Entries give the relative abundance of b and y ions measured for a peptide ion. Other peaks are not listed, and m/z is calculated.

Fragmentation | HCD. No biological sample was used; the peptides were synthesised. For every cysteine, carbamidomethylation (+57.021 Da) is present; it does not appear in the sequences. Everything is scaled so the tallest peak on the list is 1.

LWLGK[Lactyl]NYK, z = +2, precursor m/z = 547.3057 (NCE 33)
147.11 <0.09> "y1"
300.17 <0.36> "b2"
310.18 <0.05> "y2"
397.72 <0.03> "y6^2+"
424.22 <0.13> "y3"
624.34 <0.07> "y4"
681.36 <0.52> "y5"
794.44 <1.00> "y6"
980.52 <0.13> "y7"

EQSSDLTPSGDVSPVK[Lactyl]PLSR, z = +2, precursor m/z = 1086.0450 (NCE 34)
175.12 <0.28> "y1"
258.11 <0.07> "b2"
472.29 <0.33> "y4"
672.40 <0.08> "y5"
868.53 <0.23> "y7"
955.56 <0.10> "y8"
1054.63 <0.17> "y9"
1226.67 <0.08> "y11"
1410.76 <1.00> "y13"
1511.81 <0.17> "y14"

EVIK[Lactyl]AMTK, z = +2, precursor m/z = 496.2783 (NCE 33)
147.11 <0.32> "y1"
229.12 <0.18> "b2"
248.16 <0.37> "y2"
325.68 <0.07> "y5^2+"
379.20 <0.30> "y3"
382.22 <0.15> "y6^2+"
450.24 <0.70> "y4"
650.35 <1.00> "y5"
763.44 <0.69> "y6"
862.51 <0.03> "y7"

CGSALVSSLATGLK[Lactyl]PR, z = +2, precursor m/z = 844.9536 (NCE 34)
175.12 <0.21> "y1"
272.17 <0.13> "y2"
472.29 <0.09> "y3"
585.37 <0.03> "y4"
642.39 <0.12> "y5"
743.44 <0.18> "y6"
814.48 <0.27> "y7"
927.56 <0.14> "y8"
1014.59 <0.28> "y9"
1101.63 <1.00> "y10"
1200.69 <0.59> "y11"
1313.78 <0.21> "y12"
1384.82 <0.06> "y13"
1471.85 <0.02> "y14"

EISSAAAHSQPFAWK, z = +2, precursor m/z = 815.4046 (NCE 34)
147.11 <0.86> "y1"
243.13 <0.26> "b2"
330.17 <0.29> "b3"
333.19 <0.69> "y2"
404.23 <0.21> "y3"
500.75 <0.21> "y8^2+"
630.31 <0.14> "b7"
648.35 <1.00> "y5"
694.34 <0.35> "y13^2+"
767.37 <0.28> "b8"
854.40 <0.21> "b9"
863.44 <0.37> "y7"
982.46 <0.19> "b10"
1000.50 <0.67> "y8"
1071.54 <0.35> "y9"
1142.57 <0.45> "y10"
1213.61 <0.20> "y11"
1297.62 <0.31> "b13"
1300.64 <0.47> "y12"

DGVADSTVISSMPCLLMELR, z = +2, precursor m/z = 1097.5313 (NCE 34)
173.06 <0.04> "b2"
175.12 <0.23> "y1"
272.12 <0.35> "b3"
288.20 <0.24> "y2"
343.16 <0.18> "b4"
417.25 <0.08> "y3"
458.19 <0.22> "b5"
545.22 <0.05> "b6"
548.29 <0.12> "y4"
646.27 <0.06> "b7"
661.37 <0.11> "y5"
745.34 <0.11> "b8"
774.45 <0.06> "y6"
858.42 <0.03> "b9"
934.48 <0.02> "y7"
1031.54 <0.96> "y8"
1162.58 <0.26> "y9"
1249.61 <0.39> "y10"
1336.64 <1.00> "y11"
1449.73 <0.97> "y12"
1548.79 <0.26> "y13"
1649.84 <0.11> "y14"
1736.87 <0.08> "y15"
1851.90 <0.05> "y16"

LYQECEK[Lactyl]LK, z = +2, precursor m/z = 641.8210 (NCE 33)
147.11 <1.00> "y1"
260.20 <0.41> "y2"
277.15 <0.46> "b2"
405.21 <0.09> "b3"
460.31 <0.56> "y3"
589.36 <0.35> "y4"

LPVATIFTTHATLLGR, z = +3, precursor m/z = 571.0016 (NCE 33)
175.12 <0.35> "y1"
211.14 <0.44> "b2"
232.14 <0.12> "y2"
310.21 <0.08> "b3"
345.22 <0.11> "y3"
381.25 <0.08> "b4"
384.23 <0.28> "y7^2+"
434.75 <0.10> "y8^2+"
458.31 <0.13> "y4"
482.30 <0.08> "b5"
485.28 <0.17> "y9^2+"
558.81 <0.33> "y10^2+"
559.36 <0.40> "y5"
615.35 <0.28> "y11^2+"
630.39 <0.64> "y6"
665.88 <0.33> "y12^2+"
683.89 <0.06> "b13^2+"
701.40 <1.00> "y13^2+"
750.93 <0.27> "y14^2+"
767.45 <0.54> "y7"
799.46 <0.08> "y15^2+"
868.50 <0.47> "y8"
969.55 <0.70> "y9"
1116.62 <0.59> "y10"
1229.70 <0.11> "y11"
1330.75 <0.10> "y12"

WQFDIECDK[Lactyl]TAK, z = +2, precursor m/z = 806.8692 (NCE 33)
147.11 <0.25> "y1"
218.15 <0.18> "y2"
315.15 <1.00> "b2"
319.20 <0.29> "y3"
462.21 <0.10> "b3"
519.31 <0.53> "y4"
577.24 <0.15> "b4"
634.34 <0.31> "y5"
690.32 <0.03> "b5"
1466.63 <0.49> "b11"

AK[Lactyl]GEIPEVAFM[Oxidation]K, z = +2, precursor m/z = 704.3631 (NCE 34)
147.11 <0.48> "y1"
272.16 <0.90> "b2"
294.15 <0.27> "y2"
329.18 <0.49> "b3"
441.22 <0.26> "y3"
458.22 <0.41> "b4"
512.25 <0.32> "y4"
611.32 <0.23> "y5"
837.42 <1.00> "y7"
950.50 <0.10> "y8"
1136.57 <0.47> "y10"

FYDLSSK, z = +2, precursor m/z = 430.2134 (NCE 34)
147.11 <0.41> "y1"
234.14 <0.73> "y2"
311.14 <0.05> "b2"
321.18 <1.00> "y3"
426.17 <0.08> "b3"
434.26 <0.54> "y4"
549.29 <0.97> "y5"
712.35 <0.55> "y6"

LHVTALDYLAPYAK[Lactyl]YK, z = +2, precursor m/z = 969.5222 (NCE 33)
147.11 <0.10> "y1"
251.15 <1.00> "b2"
310.18 <0.10> "y2"
350.22 <0.57> "b3"
451.27 <0.13> "b4"
510.29 <0.17> "y3"
522.30 <0.10> "b5"
549.30 <0.06> "b10^2+"
581.33 <0.16> "y4"
635.39 <0.07> "b6"
750.41 <0.13> "b7"
841.45 <0.72> "y6"
912.48 <0.26> "y7"
913.48 <0.23> "b8"
1025.57 <0.07> "y8"
1026.56 <0.08> "b9"
1097.60 <0.07> "b10"
1188.63 <0.13> "y9"
1303.66 <0.11> "y10"
1416.74 <0.10> "y11"
1487.78 <0.06> "y12"
1588.83 <0.13> "y13"
1687.89 <0.09> "y14"